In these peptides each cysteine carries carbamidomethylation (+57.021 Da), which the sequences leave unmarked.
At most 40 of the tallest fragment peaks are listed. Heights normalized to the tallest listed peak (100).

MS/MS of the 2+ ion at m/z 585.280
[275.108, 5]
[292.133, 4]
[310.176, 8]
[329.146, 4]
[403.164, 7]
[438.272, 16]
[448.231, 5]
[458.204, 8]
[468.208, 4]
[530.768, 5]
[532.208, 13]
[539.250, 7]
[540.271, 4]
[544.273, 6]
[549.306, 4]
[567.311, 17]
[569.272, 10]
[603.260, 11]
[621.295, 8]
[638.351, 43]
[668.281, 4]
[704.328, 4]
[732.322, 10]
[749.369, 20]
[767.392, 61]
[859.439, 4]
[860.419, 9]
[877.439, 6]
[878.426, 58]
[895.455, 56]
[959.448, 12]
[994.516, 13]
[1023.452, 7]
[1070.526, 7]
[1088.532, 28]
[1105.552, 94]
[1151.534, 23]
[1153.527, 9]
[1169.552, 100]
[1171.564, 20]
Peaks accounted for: y2 (310.176); y3 (438.272); y4 (567.311); y5 (638.351); y6 (767.392); y7 (895.455); y7++ (448.231); y8 (994.516); b2 (275.108); b3 (403.164); b4 (532.208); b8 (1023.452); y4-H2O (549.306); y7-H2O (877.439); y7-NH3 (878.426); b4-CH4SO (468.208); b5-CH4SO (539.250); b8-CH4SO (959.448); p (1169.552); internal QEA (329.146)
Best hit: (+27.99)-M(+15.99)VQEAEKYK (90%)
Chemical formula: C50H80N12O18S
Calculated monoisotopic mass: 1168.5434 Da
Explained intensity: 61%
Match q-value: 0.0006
Source protein: Heat shock cognate 71 kDa protein (Hspa8, P63017)
Residues: 518-526
Organism: Mus musculus
Residues the ladder does not order: none

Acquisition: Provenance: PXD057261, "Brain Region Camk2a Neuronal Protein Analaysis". Sampled organism(s): Mus musculus. Sample conditions: extract: BONCAT-labelled protein enrichment (DBCO beads). The enzyme used for digestion was trypsin. The data come from timsTOF Pro.